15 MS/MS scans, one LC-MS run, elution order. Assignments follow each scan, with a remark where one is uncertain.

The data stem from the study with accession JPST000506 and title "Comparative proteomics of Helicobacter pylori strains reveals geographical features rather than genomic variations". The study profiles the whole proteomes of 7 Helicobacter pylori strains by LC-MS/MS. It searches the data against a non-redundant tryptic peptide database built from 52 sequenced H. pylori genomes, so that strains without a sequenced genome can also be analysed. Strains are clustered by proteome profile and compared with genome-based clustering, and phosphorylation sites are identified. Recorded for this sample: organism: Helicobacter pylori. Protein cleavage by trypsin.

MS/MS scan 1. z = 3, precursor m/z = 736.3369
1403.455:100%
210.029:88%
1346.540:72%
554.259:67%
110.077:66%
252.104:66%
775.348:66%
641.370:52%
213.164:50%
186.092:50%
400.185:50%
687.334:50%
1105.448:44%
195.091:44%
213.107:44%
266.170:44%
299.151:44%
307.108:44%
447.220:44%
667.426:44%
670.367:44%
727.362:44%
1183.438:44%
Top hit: ANLDQSNKGENTENKDNEGK picked at isotope +2 35%
Peaks accounted for:
  447.22 y4

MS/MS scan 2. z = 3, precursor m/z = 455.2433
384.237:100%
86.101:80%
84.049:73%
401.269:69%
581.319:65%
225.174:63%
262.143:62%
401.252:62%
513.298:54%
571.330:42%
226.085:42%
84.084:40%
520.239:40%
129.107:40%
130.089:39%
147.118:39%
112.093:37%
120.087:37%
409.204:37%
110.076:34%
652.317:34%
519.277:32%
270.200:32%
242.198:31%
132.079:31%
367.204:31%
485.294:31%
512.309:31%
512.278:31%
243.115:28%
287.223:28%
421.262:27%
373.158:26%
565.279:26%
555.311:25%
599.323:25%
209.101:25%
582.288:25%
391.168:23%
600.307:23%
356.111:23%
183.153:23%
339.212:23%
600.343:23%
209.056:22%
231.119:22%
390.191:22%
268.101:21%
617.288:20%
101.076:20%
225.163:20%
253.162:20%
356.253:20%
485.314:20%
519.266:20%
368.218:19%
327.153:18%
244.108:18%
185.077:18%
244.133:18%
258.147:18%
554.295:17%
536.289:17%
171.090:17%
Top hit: RLNQSLNQFDK picked at isotope +1 40%
Peaks accounted for:
  262.14 y2
  409.20 y3
  384.24 b3
  599.32 b5
  244.13 y2-H2O
  519.27 y4-H2O
  520.24 y4-NH3
  253.16 b2-NH3
  367.20 b3-NH3
  581.32 b5-H2O
  582.29 b5-NH3
  242.20 a2
  571.33 a5

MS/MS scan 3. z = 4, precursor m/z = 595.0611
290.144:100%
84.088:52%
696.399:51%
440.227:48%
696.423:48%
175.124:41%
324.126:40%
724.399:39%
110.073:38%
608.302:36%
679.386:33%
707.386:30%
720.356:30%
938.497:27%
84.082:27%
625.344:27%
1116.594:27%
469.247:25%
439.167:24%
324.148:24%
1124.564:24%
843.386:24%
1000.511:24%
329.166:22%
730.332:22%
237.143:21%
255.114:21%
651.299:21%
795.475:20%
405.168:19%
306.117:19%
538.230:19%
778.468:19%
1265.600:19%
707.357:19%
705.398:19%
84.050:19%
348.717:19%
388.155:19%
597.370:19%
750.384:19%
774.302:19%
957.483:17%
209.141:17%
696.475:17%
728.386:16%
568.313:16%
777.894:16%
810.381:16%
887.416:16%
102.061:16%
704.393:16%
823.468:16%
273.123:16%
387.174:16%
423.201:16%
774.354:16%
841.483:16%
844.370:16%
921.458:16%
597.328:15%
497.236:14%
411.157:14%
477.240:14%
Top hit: KGDRPAVVN(deam)GEHVIITERDDR 85%
Mods: deamidation on N9
Elemental formula: C99H165N33O35
Precursor error: +0.3 ppm
Protein: Fumarate reductase flavoprotein subunit (frdA, Q9ZMP0)
Peaks accounted for:
  290.14 y2
  405.17 y3
  1116.59 y9
  720.36 y12^2
  777.89 y13^2
  750.38 y20^3
  625.34 b6
  724.40 b7
  823.47 b8
  938.50 b9
  1124.56 b11
  273.12 y2-NH3
  387.17 y6-H2O^2
  887.42 y7-NH3
  1000.51 y8-NH3
  440.23 b4-NH3
  608.30 b6-NH3
  707.39 b7-NH3
  921.46 b9-NH3
  728.39 b14-H2O^2
  795.48 a8
  306.12 GEH-H2O internal
  324.13 GEH internal
  110.07 H immonium

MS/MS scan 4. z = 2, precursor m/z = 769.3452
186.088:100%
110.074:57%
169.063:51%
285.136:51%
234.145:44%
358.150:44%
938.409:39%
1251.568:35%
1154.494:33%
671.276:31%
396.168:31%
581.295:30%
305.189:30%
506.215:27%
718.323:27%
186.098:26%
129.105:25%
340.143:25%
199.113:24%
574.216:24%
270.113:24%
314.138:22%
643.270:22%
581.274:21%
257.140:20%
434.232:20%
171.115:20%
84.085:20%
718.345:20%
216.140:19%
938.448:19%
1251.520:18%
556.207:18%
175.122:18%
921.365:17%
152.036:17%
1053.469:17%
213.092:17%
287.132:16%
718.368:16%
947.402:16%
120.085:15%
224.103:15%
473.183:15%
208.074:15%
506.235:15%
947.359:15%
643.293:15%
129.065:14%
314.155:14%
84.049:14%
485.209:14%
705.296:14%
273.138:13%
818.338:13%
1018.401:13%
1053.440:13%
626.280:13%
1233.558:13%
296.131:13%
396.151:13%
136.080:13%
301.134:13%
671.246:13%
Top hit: GQTPTDGYHFEASK 99%
Mods: none
Elemental formula: C67H96N18O24
Precursor error: -5.6 ppm
Protein: Flavodoxin (fldA, O25776)
Peaks accounted for:
  234.15 y2
  434.23 y4
  581.30 y5
  718.35 y6
  938.45 y8
  1053.47 y9
  1154.49 y10
  1251.57 y11
  626.28 y11^2
  186.09 b2
  287.13 b3
  1233.56 y11-H2O
  169.06 b2-NH3
  270.11 b3-NH3
  314.14 PTD internal
  358.15 GYH internal
  671.28 PTDGYH internal

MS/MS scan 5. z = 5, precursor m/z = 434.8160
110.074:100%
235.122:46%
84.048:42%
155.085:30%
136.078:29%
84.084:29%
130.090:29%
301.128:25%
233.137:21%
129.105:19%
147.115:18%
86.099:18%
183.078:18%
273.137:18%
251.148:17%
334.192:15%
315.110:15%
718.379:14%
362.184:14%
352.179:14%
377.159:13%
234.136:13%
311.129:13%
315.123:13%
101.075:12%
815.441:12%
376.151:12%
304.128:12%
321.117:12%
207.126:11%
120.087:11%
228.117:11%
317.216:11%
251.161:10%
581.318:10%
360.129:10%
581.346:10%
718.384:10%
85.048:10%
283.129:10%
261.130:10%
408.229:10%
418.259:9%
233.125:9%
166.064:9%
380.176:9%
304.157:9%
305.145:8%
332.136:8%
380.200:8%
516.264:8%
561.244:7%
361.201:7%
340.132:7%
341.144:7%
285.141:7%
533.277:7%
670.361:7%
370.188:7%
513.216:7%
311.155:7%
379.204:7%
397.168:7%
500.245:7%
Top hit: EAQLHPYDGQTNPHYTGLK picked at isotope +1 65%; alternatively EAQLHPYDGQTN(deam)PHYTGLK 10%
The extra dalton could be deamidation or an isotope peak.
Peaks accounted for under the best match:
  147.12 y1
  317.22 y3
  418.26 y4
  718.38 y6
  815.44 y7
  408.23 y7^2
  183.08 b2-H2O
  311.13 b3-H2O
  561.24 b10-H2O^2
  86.10 L/I immonium
  136.08 Y immonium

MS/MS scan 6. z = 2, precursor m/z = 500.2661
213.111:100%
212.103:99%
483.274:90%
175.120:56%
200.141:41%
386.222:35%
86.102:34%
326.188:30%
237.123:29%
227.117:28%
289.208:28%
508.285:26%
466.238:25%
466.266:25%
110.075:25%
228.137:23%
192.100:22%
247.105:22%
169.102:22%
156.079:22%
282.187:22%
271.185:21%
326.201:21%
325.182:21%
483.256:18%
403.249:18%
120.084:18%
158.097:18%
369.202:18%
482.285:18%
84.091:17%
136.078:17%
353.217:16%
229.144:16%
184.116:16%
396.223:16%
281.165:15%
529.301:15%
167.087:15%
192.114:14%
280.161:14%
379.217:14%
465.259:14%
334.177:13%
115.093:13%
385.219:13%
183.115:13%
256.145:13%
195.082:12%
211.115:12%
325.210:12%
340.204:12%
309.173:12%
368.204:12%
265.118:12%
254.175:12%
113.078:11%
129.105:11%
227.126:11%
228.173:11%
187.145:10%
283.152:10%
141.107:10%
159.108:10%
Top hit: YTINPAIAH 50%
Peaks accounted for:
  156.08 y1
  227.12 y2
  340.20 y3
  508.29 y5
  368.20 y7^2
  265.12 b2
  247.11 b2-H2O
  237.12 a2
  136.08 Y immonium

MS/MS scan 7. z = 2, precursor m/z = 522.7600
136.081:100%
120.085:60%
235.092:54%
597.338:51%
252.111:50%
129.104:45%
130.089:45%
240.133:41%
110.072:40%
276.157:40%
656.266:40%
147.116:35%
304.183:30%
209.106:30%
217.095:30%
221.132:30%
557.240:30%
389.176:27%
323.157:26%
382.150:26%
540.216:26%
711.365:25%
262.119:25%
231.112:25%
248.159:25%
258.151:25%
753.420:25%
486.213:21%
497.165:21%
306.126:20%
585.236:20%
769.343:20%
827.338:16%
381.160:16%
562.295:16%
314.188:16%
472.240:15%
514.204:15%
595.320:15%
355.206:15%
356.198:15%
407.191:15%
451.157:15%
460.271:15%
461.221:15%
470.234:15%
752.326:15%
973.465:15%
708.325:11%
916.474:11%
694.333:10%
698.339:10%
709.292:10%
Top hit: ADFNHALEK 99%
Mods: none
Elemental formula: C46H69N13O15
Precursor error: +1.8 ppm
Peaks accounted for:
  276.16 y2
  460.27 y4
  597.34 y5
  711.37 y6
  356.20 y6^2
  973.47 y8
  585.24 b5
  656.27 b6
  769.34 b7
  694.33 y6-NH3
  752.33 b7-NH3
  557.24 a5
  110.07 H immonium

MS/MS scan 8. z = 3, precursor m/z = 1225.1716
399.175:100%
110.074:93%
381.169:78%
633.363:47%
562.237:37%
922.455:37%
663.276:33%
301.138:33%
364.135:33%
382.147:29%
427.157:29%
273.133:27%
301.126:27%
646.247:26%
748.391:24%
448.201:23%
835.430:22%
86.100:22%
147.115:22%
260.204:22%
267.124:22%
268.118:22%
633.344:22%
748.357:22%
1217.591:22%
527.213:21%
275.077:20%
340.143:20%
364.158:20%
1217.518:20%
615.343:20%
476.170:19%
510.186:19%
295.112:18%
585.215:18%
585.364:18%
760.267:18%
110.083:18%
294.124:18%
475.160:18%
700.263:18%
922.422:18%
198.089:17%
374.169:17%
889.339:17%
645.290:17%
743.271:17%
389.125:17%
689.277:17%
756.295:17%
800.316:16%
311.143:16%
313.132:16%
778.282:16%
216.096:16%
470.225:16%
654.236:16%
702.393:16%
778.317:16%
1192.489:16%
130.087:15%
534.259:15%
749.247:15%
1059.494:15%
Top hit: DFHYTDENGNGTTINC(cam)GGSTNSNGTHSSS(fo)GTNTLK 30%
Peaks accounted for:
  147.12 y1
  260.20 y2
  633.36 y6
  748.39 y7
  835.43 y8
  922.46 y9
  1217.59 y12
  130.09 y1-NH3
  615.34 y6-H2O
  86.10 L/I immonium
  110.07 H immonium

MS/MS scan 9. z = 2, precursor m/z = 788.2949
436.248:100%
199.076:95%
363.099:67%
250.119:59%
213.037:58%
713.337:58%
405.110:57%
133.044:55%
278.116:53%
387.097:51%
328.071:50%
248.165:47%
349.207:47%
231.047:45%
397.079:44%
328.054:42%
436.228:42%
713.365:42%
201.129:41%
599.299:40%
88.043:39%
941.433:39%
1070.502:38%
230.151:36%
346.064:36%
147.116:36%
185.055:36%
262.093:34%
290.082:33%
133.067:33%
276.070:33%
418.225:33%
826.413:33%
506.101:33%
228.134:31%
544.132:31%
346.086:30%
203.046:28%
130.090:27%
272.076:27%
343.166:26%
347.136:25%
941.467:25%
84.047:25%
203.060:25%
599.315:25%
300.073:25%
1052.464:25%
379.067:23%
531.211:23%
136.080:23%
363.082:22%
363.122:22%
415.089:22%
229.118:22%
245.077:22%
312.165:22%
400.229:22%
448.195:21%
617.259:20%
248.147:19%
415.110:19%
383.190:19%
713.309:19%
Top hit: C(pyrocam)SDC(cam)EDINYSTTK 75%
Peaks accounted for:
  248.17 y2
  349.21 y3
  436.25 y4
  599.30 y5
  713.34 y6
  941.47 y8
  1070.50 y9
  231.05 b2
  346.06 b3
  506.10 b4
  230.15 y2-H2O
  418.23 y4-H2O
  213.04 b2-H2O
  328.05 b3-H2O
  203.05 a2
  363.10 SDC(cam) internal
  387.10 DC(cam)E-H2O internal
  405.11 DC(cam)E internal
  133.04 C(cam) immonium

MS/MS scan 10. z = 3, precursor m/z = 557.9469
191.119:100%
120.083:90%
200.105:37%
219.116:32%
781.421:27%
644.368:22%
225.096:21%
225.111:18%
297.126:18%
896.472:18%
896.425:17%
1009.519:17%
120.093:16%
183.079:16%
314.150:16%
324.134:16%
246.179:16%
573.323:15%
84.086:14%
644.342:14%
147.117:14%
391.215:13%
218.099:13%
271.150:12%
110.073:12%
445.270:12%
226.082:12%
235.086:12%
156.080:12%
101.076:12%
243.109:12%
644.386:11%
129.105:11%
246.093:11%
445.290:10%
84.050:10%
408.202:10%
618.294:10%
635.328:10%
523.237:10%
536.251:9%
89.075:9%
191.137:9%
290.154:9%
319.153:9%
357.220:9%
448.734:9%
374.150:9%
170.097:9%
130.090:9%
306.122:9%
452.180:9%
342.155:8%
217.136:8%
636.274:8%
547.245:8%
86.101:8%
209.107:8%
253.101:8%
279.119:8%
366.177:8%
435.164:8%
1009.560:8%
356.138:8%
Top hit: AFAQNMLN(deam)HAQVQAK 98%
Mods: deamidation on N8
Elemental formula: C72H114N22O22S
Precursor error: -0.6 ppm
Protein: SabA N-terminal extracellular adhesion domain-containing protein (C2R72_03030, A0A2T6VP62)
Peaks accounted for:
  445.27 y4
  644.37 y6
  781.42 y7
  391.22 y7^2
  896.47 y8
  448.73 y8^2
  1009.56 y9
  219.12 b2
  290.15 b3
  191.12 a2
  314.15 AQN internal
  324.13 N(deam)HA internal
  366.18 LN(deam)H internal
  374.15 QNM internal
  110.07 H immonium
  120.08 F immonium

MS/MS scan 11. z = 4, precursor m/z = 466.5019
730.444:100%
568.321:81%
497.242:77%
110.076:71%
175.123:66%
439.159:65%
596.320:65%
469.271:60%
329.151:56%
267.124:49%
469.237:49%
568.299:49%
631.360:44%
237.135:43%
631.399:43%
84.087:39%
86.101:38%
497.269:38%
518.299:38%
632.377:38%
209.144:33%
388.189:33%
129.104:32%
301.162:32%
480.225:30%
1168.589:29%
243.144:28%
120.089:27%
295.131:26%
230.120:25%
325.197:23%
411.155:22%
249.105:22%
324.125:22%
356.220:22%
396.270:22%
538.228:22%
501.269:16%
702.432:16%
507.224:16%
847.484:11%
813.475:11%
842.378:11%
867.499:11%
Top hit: GDRPAVVN(deam)GEHVIITER 55%; alternatively GDRPAVVNGEHVIITER picked at isotope +1 35%
The extra dalton could be deamidation or an isotope peak.
Protein: Fumarate reductase flavoprotein subunit (frdA, Q9ZMP0)
Peaks accounted for under the best match:
  518.30 y4
  730.44 y6
  867.50 y7
  1168.59 y10
  329.15 b3
  497.24 b5
  596.32 b6
  388.19 y3-NH3
  501.27 y4-NH3
  480.23 b5-NH3
  301.16 a3
  568.32 a6
  325.20 RPA internal

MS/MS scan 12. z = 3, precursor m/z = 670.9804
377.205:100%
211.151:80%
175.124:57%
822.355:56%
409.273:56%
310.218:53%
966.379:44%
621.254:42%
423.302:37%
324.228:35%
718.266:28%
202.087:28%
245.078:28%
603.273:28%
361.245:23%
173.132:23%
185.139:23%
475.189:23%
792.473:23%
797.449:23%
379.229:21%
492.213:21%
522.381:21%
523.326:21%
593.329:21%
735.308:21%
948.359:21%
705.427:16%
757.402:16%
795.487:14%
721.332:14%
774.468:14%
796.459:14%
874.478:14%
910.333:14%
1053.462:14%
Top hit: IPIVVNSSM(ox)SGSSNEDMAR picked at isotope +1 90%
Mods: oxidation on M9
Elemental formula: C80H136N24O32S2
Protein: Chemotaxis protein CheV1 (cheV1, O24864)
Peaks accounted for:
  621.25 y5
  735.31 y6
  822.36 y7
  966.38 y9
  324.23 b3
  423.30 b4
  475.19 y4-NH3
  705.43 b7-H2O
  792.47 b8-H2O
  523.33 PIVVN internal

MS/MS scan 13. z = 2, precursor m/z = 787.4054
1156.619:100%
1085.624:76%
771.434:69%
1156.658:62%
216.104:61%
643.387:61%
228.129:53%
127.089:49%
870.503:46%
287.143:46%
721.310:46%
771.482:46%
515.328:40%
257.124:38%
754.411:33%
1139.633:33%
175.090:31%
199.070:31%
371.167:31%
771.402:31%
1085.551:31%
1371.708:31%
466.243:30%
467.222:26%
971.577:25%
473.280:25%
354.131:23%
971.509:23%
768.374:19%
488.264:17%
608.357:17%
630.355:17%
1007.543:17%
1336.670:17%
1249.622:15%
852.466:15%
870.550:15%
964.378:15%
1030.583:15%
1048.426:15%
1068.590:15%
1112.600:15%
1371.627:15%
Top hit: AMSQANTVQQNILR 99%
Mods: none
Elemental formula: C64H112N22O22S
Precursor error: -5.1 ppm
Protein: Flagellin A (flaA, P0A0S1)
Peaks accounted for:
  515.33 y4
  643.39 y5
  771.43 y6
  870.50 y7
  971.58 y8
  1085.62 y9
  1156.66 y10
  1371.71 y12
  754.41 y6-NH3
  1068.59 y9-NH3
  1139.63 y10-NH3
  175.09 a2
  371.17 QQN internal

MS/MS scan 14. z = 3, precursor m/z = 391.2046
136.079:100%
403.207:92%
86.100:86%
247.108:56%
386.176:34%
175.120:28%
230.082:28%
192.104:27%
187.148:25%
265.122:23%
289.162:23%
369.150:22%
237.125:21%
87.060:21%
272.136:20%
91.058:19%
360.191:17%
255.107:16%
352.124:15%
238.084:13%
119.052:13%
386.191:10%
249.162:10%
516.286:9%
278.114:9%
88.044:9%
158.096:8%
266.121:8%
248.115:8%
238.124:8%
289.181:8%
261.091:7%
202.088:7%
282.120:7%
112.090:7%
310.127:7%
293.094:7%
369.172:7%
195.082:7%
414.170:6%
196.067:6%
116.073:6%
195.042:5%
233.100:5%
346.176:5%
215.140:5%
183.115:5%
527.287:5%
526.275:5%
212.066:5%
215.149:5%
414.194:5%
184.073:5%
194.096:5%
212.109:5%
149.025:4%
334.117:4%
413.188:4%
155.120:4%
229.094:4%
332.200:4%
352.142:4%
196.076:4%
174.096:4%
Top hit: YTIYNINNR picked at isotope +1 98%
Mods: none
Elemental formula: C52H79N15O16
Peaks accounted for:
  175.12 y1
  289.16 y2
  403.21 y3
  516.29 y4
  265.12 b2
  272.14 y2-NH3
  386.18 y3-NH3
  247.11 b2-H2O
  360.19 b3-H2O
  237.13 a2

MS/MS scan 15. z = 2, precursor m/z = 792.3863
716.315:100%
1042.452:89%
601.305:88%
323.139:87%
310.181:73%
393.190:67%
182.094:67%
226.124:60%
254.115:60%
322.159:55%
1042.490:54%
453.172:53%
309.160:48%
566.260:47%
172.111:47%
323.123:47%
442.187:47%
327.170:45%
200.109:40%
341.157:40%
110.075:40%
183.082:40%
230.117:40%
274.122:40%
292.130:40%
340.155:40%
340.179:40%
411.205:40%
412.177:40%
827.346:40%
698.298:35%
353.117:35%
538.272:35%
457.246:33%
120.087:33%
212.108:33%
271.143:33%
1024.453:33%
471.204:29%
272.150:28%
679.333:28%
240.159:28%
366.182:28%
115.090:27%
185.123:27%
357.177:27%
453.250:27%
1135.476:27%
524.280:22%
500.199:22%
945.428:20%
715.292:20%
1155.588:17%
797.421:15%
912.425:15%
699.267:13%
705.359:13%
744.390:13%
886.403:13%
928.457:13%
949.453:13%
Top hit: QAASAIPTQN(deam)GSFYK 95%
Mods: deamidation on N10
Elemental formula: C70H106N18O24
Precursor error: -3.0 ppm
Peaks accounted for:
  310.18 y2
  457.25 y3
  601.31 y5
  716.32 y6
  945.43 y8
  1042.49 y9
  1155.59 y10
  271.14 b3
  827.35 y7-NH3
  182.09 b2-H2O
  254.12 b3-NH3
  411.21 b5-H2O
  412.18 b5-NH3
  524.28 b6-H2O
  172.11 a2
  230.12 AAS internal
  274.12 GSF-H2O internal
  292.13 GSF internal
  309.16 PTQ-H2O internal
  327.17 PTQ internal